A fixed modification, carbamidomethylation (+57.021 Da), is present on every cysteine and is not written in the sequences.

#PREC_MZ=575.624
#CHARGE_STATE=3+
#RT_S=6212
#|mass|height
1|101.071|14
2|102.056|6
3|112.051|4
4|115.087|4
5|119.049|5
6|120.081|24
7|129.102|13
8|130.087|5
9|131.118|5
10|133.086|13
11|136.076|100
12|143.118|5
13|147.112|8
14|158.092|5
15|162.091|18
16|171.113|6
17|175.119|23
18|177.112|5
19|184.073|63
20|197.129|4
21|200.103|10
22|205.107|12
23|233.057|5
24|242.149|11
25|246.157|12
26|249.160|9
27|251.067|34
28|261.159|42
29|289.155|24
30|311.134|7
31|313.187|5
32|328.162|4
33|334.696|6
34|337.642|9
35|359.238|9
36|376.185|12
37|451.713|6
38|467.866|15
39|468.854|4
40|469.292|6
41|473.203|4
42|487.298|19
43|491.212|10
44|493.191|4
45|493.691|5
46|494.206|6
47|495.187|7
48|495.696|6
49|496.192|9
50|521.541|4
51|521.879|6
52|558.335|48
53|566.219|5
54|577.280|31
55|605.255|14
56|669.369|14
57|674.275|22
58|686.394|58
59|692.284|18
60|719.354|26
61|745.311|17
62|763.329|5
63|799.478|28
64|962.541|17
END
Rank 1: [+26.0157]-VYSDNSAYLQAQLAR (85%)
Modified residues: an acetaldehyde adduct on the N-terminus
Calculated mass: 1723.8529 Da
Protein match: Uncharacterized protein (D9Q98_001600, A0A9D4TUM8)
Measured neutral mass: 1723.850 Da
Residues the ladder does not order: V1-Y2
Fragment ions: 136.076 (immonium Y) | 686.394 (y6) | 558.335 (y5) | 261.159 (a2) | 799.478 (y7) | 289.155 (b2) | 175.119 (y1) | 674.275 (b6-H2O) | 487.298 (y4) | 692.284 (b6) | 962.541 (y8) | 745.311 (b7-H2O) | 669.369 (y6-NH3) | 101.071 (immonium Q) | 605.255 (b5) | 246.157 (y2) | 376.185 (b3) | 242.149 (LQ internal) | 200.103 (QA internal) | 491.212 (b4) | 359.238 (y3) | 763.329 (b7) | 313.187 (LQA internal) | 158.092 (y1-NH3) | 473.203 (b4-H2O) | 328.162 (QAQ internal)

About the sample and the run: The sample was prepared from Chlorella vulgaris. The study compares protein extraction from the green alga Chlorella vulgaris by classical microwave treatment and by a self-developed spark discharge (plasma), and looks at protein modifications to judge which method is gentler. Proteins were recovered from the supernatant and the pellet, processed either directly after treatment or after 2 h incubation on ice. Sample details: material: whole cells; treatment: spark discharge; extract: pellet; time: directly processed. Proteolysis was carried out with trypsin. MS2 spectra: HCD, acquired on Q Exactive.